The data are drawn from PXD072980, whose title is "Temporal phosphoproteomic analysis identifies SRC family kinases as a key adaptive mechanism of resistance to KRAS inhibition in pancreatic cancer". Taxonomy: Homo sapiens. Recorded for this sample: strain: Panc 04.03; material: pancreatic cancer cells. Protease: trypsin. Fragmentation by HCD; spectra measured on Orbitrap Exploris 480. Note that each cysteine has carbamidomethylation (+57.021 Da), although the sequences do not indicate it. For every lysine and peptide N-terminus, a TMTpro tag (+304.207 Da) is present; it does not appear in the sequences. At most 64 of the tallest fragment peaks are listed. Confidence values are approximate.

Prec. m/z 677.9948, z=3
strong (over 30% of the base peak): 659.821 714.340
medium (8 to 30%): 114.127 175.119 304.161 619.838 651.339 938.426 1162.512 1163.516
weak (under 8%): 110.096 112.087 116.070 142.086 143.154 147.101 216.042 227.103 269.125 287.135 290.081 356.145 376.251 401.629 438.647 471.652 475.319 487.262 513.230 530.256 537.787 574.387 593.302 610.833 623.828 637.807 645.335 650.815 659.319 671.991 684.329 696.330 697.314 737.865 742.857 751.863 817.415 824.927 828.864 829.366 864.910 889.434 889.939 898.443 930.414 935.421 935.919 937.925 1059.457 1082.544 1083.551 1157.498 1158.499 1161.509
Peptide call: AVVY[Phospho]RETDPSPEER 0.99
PTMs: phosphorylation on Y4 | Elemental formula: C78[13C]7H136N21[15N]2O32P | Theoretical neutral mass: 2030.9635 Da | Intensity explained: 69% | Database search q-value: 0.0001 | Observed mass: 2030.963 Da
Identified fragments:
- y6+, 714.340
- b8++, 659.821
- y2+, 304.161
- y1+, 175.119
- y4+, 530.256
- y6-H2O+, 696.330
- b12++, 864.910
- b3+, 574.387
- b2+, 475.319
- b8-H2O++, 650.815
- parent-H2O+++, 671.991
- y4-NH3+, 513.230
- parent-H3PO4+++, 645.335
- b10++, 751.863
- b10-H2O++, 742.857
- y8+, 930.414
- b1+, 376.251
- b5++, 487.262
- R-NH3 immonium, 112.087
- y9+, 1059.457
- y7+, 829.366
- y2-NH3+, 287.135
- y6-NH3+, 697.314
- Y(ph) immonium, 216.042
- internal PE, 227.103
- b4+, 817.415
- internal PEE, 356.145
- b7-H2O++, 593.302
- y13++, 828.864